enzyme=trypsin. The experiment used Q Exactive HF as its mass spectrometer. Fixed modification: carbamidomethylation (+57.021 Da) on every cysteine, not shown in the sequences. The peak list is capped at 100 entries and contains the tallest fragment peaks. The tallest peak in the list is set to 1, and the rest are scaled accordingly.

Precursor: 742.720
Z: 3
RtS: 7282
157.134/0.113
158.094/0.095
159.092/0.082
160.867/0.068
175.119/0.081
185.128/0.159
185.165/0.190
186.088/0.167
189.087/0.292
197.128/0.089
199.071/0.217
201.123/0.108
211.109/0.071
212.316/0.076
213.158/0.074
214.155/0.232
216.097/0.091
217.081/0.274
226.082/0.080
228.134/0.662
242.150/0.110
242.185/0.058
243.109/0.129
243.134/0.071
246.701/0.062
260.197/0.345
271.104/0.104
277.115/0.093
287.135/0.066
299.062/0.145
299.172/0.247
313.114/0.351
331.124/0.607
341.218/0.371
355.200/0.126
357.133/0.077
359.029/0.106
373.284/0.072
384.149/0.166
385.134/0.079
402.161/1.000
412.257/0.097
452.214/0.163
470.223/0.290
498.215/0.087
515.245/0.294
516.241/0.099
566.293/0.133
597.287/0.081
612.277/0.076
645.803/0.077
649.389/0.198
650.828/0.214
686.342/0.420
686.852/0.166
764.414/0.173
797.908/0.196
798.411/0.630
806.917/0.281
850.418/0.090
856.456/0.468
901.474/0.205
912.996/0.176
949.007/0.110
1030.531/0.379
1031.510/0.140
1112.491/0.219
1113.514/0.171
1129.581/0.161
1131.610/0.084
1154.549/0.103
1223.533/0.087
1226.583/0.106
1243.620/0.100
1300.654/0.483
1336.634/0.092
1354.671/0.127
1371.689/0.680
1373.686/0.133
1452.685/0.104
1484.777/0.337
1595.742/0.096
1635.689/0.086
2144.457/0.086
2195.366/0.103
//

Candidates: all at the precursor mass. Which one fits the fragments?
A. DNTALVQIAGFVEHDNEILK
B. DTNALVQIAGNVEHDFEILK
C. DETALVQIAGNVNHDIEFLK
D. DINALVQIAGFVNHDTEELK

Answer: B
Match counts for b and y ions: 14 for A, 20 for B, 4 for C and 1 for D.

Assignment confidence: confident
What each peak is:
- 157.13: int. AL-CO
- 158.09: int. NA-CO
- 185.13: int. AL
- 185.17: int. LV-CO
- 186.09: int. NA
- 189.09: a2
- 199.07: b2-H2O
- 213.16: int. LV
- 214.16: int. QI-CO
- 216.10: int. TN
- 217.08: b2
- 228.13: int. VQ
- 242.15: int. QI
- 242.19: y2-H2O
- 243.11: int. AGN
- 243.13: int. EI
- 260.20: y2
- 287.14: int. TNA
- 299.17: int. NAL
- 313.11: b3-H2O
- 331.12: b3
- 341.22: int. LVQ
- 373.28: y3
- 384.15: b4-H2O
- 385.13: b4-NH3
- 402.16: b4
- 412.26: int. ALVQ
- 498.22: b5-NH3
- 515.25: b5
- 597.29: b6-NH3
- 649.39: y5
- 650.83: y11++
- 686.34: y12++
- 764.41: y6
- 797.91: y14-H2O++
- 798.41: y14-NH3++
- 806.92: y14++
- 856.46: y15++
- 901.47: y7
- 913.00: y16++
- 1030.53: y8
- 1031.51: b19-H2O++
- 1129.58: y9
- 1226.58: y10-NH3
- 1243.62: y10
- 1300.65: y11
- 1354.67: y12-NH3
- 1371.69: y12
- 1484.78: y13